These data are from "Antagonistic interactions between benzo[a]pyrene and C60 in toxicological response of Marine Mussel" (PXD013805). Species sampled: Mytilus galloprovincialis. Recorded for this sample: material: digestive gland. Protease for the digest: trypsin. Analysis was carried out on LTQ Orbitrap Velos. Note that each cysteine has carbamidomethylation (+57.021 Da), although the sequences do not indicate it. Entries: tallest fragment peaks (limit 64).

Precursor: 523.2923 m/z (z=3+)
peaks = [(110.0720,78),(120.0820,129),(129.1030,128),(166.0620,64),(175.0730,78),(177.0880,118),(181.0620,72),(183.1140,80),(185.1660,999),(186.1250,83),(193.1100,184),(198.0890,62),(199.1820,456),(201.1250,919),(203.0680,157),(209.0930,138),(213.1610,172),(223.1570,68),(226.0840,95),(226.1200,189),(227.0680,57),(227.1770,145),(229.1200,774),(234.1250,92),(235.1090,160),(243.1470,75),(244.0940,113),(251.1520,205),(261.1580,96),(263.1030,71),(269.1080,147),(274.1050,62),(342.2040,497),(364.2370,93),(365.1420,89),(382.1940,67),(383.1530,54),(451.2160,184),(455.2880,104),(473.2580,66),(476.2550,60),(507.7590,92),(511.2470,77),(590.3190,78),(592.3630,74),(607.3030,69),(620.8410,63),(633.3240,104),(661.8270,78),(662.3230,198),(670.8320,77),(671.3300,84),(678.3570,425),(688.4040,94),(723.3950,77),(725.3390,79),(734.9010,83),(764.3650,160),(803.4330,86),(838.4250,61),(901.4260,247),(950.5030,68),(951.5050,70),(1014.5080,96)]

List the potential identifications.
VIDLLLHMNKVDSA, probability 99%

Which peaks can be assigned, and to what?
177.0880 is y2 | 633.3240 is y6 | 764.3650 is y7 | 901.4260 is y8 | 451.2160 is y8^2+ | 1014.5080 is y9 | 507.7590 is y9^2+ | 620.8410 is y11^2+ | 678.3570 is y12^2+ | 734.9010 is y13^2+ | 213.1610 is b2 | 274.1050 is y3-18 | 185.1660 is a2 | 342.2040 is internal-IDL | 364.2370 is internal-LLH | 382.1940 is internal-LHM | 383.1530 is internal-HMN | 455.2880 is internal-IDLL | 473.2580 is internal-MNKV | 511.2470 is internal-HMNK | 110.0720 is imm H

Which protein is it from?
Glyceraldehyde-3-phosphate dehydrogenase (MGAL_10B004219, A0A8B6DZ81), residues 322 to 335.

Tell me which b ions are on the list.
b2.

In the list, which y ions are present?
y2, y6, y7, y8, y9, y11, y12 and y13.